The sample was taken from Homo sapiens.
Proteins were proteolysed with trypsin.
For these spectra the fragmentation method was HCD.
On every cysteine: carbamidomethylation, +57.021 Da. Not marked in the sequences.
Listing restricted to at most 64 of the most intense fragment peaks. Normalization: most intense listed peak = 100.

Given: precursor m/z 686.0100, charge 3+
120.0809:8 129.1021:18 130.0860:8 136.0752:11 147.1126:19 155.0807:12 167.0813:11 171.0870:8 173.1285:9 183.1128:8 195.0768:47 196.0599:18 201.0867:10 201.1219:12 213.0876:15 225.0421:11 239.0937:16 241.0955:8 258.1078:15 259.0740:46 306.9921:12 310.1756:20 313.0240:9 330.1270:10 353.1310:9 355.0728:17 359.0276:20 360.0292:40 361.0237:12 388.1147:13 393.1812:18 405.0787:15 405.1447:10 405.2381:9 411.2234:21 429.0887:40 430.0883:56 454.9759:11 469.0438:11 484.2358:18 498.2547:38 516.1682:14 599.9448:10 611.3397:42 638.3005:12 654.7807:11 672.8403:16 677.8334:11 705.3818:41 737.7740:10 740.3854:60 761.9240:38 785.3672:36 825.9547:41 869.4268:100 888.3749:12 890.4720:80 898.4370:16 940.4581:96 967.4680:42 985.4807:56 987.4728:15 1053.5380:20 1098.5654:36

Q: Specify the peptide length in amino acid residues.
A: 17 residues in total.

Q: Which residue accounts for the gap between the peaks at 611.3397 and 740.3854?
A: The peaks are 129.0457 apart, matching glutamate (E) with residue mass 129.0426.

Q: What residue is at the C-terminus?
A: Lysine (K)

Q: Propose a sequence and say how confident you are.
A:
#1 EM(+15.99)EQLRLSLAEELSTYK (confident)

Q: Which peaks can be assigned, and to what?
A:
129.1021,y1-H2O
130.0860,y1-NH3
136.0752,Imm-Y
147.1126,y1
173.1285,internal-LS-CO
183.1128,internal-LS-H2O
201.0867,internal-AE
201.1219,internal-LS
213.0876,b2-CH4SO
258.1078,internal-EQ
259.0740,b2-H2O
310.1756,y2
330.1270,internal-AEE
388.1147,b3-H2O
393.1812,b6-H2O(2+)
405.1447,internal-M(+15.99)EQ
411.2234,y3
498.2547,y4
516.1682,b4-H2O
611.3397,y5
705.3818,y12(2+)
740.3854,y6
761.9240,y13(2+)
785.3672,b6-H2O
825.9547,y14(2+)
869.4268,y7
890.4720,y15(2+)
898.4370,b7-H2O
940.4581,y8
985.4807,b8-H2O
1053.5380,y9
1098.5654,b9-H2O

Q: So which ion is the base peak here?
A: What appears at m/z 869.4268 is y7, namely the last 7 residues (EELSTYK), charge 1+.

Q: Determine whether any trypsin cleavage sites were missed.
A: 1; cleavage was missed after R6.